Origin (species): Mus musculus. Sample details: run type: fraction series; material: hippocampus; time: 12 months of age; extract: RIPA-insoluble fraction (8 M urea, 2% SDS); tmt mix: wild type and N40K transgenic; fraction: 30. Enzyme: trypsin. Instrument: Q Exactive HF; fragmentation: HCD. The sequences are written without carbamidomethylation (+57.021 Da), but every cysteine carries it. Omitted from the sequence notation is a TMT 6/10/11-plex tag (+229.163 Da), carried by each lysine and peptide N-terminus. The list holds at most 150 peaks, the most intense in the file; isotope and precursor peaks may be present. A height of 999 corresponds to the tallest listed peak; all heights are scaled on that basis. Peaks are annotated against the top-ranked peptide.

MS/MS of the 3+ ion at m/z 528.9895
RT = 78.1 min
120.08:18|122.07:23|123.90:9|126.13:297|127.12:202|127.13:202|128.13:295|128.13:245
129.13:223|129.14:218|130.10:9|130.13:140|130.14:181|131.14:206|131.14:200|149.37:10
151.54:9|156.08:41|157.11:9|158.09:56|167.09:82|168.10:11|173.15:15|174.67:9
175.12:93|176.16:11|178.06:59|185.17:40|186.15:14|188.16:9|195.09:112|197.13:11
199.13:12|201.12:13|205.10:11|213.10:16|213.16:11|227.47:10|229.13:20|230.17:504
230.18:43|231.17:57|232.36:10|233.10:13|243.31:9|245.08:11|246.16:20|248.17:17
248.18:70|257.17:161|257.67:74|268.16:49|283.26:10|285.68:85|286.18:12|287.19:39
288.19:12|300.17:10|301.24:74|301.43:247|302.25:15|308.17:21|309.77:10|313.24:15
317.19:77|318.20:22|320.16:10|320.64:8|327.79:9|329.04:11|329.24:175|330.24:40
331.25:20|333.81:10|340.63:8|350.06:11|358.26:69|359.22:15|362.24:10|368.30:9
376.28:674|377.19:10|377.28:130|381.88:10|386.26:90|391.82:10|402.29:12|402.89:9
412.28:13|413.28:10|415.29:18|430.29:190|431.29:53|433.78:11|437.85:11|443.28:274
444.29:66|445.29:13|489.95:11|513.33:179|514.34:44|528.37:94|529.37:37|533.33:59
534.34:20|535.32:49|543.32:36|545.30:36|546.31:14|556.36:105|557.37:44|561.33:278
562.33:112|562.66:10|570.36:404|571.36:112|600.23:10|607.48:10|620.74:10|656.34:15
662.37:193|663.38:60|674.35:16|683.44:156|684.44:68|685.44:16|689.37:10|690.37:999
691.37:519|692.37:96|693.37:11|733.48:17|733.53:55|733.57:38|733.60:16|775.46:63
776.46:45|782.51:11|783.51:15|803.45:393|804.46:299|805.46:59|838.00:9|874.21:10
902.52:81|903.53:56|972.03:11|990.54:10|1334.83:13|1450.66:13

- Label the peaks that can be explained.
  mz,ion
376.28,y(1) +K
513.33,y(2) +H
257.17,y(2)++
570.36,y(3) +G
285.68,y(3)++
683.44,y(4) +L
782.51,y(5) +V
329.24,b(1) +V
430.29,b(2) +T
561.33,b(3) +M
690.37,b(4) +E
803.45,b(5) +L
902.52,b(6) +V
358.26,y(1)-H2O
412.28,b(2)-H2O
543.32,b(3)-H2O
301.24,a(1)
402.29,a(2)
533.33,a(3)
662.37,a(4)
775.46,a(5)
167.09,internal GH-CO
185.17,internal LV-CO
195.09,internal GH
205.10,internal TM-CO
213.16,internal LV
233.10,internal TM
308.17,internal LGH
230.17,intact tag
126.13,tag reporter
127.12,tag reporter
127.13,tag reporter
128.13,tag reporter
128.13,tag reporter
129.13,tag reporter
129.14,tag reporter
130.13,tag reporter
130.14,tag reporter
131.14,tag reporter
131.14,tag reporter
168.10,internal GH-CO 13C
231.17,intact tag 13C
257.67,y(2)++ 13C
286.18,y(3)++ 13C
302.25,a(1) 13C
330.24,b(1) 13C
377.28,y(1) 13C
431.29,b(2) 13C
514.34,y(2) 13C
534.34,a(3) 13C
562.33,b(3) 13C
571.36,y(3) 13C
663.38,a(4) 13C
684.44,y(4) 13C
685.44,y(4) 13C2
691.37,b(4) 13C
692.37,b(4) 13C2
693.37,b(4) 13C3
776.46,a(5) 13C
804.46,b(5) 13C
805.46,b(5) 13C2
903.53,b(6) 13C

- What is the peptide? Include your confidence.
  VTMELVLGHK 99%

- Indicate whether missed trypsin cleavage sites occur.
  No missed cleavages.

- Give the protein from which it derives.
  C2 domain-containing protein 3 (C2cd3, Q52KB6), residues 681 to 690.

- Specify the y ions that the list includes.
  y1, y2, y3, y4 and y5.